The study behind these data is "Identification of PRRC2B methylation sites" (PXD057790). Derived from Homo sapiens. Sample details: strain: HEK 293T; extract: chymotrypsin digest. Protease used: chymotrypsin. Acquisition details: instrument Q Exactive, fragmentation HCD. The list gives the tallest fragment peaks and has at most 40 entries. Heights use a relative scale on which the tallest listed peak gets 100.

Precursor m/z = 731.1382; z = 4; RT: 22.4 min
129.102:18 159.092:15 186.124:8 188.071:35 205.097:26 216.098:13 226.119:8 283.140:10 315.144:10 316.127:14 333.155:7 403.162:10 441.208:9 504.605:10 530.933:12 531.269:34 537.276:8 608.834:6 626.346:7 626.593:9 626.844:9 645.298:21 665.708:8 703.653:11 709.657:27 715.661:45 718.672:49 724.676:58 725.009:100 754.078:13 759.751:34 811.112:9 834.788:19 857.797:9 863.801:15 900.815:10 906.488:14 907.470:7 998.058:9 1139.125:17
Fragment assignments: 205.097 y1, 333.155 y2, 645.298 y6, 186.124 b2, 998.058 b18++, 665.708 b18+++, 1139.125 b21++, 759.751 b21+++, 811.112 b23+++, 834.788 b24+++, 863.801 b25+++, 906.488 b26+++, 315.144 y2-H2O, 316.127 y2-NH3, 403.162 y3-NH3, 216.098 internal GAS, 226.119 internal APG, 283.140 internal PGQ, 441.208 internal PGASQ, 159.092 imm. W
Ranking: {"GKKVEVKRAEPRDSKSQAPGQPGASQW": "90%"}
Chemical formula: C125H205N41O40 | Error: -1.0 ppm | Intensity explained: 37% | Specificity: one end was not made by the enzyme | Residues the ladder does not order: G1-K2, K3-A18, P19-Q21, P22-G23